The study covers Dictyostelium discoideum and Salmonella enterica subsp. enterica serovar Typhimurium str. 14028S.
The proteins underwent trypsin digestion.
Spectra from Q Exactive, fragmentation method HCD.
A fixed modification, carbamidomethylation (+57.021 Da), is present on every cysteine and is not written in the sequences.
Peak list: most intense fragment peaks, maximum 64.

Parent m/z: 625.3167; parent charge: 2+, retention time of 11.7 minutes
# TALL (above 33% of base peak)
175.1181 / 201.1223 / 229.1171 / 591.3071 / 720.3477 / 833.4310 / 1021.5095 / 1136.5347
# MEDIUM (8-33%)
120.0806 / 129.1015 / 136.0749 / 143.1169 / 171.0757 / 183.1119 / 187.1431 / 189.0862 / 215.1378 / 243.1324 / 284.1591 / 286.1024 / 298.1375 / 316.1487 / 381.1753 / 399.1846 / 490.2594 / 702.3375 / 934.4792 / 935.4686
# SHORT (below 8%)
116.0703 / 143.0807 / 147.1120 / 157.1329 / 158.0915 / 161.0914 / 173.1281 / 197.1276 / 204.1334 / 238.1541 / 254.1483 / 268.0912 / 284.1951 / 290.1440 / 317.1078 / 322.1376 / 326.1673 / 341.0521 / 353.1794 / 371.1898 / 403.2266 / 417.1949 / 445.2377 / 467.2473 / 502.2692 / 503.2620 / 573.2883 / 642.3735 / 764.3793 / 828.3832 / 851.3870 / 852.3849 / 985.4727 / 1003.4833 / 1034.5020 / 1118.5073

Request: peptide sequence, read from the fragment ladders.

The precursor at m/z 625.3167 with charge 2+ has a neutral mass of 1248.619 Da.

y series, read from the C-terminus, starting from water plus a proton (19.018):
y1 175.1181: +156.1003 = R
y2 290.1440: +115.0259 = D
y3 403.2266: +113.0826 = L/I
y4 490.2594: +87.0328 = S
y5 591.3071: +101.0477 = T
y6 720.3477: +129.0406 = E
y7 833.4310: +113.0833 = L/I
y8 934.4792: +101.0482 = T
y9 1021.5095: +87.0303 = S
y10 1136.5347: +115.0252 = D
Subtracting the last y ion from MH+: 113.09 = L/I

b ladder, starting at 1.007 for a proton, read from the N-terminus:
b2 229.1171: +228.1098 = a gap that could be D + L/I, or E + V, or M + P
b3 316.1487: +87.0316 = S
b4 417.1949: +101.0462 = T

This spectrum was matched to LDSTLETSLDR, which has a computed mass of 1248.620 Da. Note that the steps do not separate L from I.

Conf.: 0.99
Ion assignments: 175.1181 -> y1 | 290.1440 -> y2 | 403.2266 -> y3 | 490.2594 -> y4 | 591.3071 -> y5 | 720.3477 -> y6 | 833.4310 -> y7 | 934.4792 -> y8 | 1021.5095 -> y9 | 1136.5347 -> y10 | 229.1171 -> b2 | 316.1487 -> b3 | 417.1949 -> b4 | 158.0915 -> y1-NH3 | 702.3375 -> y6-H2O | 298.1375 -> b3-H2O | 399.1846 -> b4-H2O | 201.1223 -> a2 | 161.0914 -> internal ST-CO | 171.0757 -> internal ST-H2O | 187.1431 -> internal TL-CO | 189.0862 -> internal ST | 197.1276 -> internal TL-H2O | 215.1378 -> internal TL | 243.1324 -> internal LE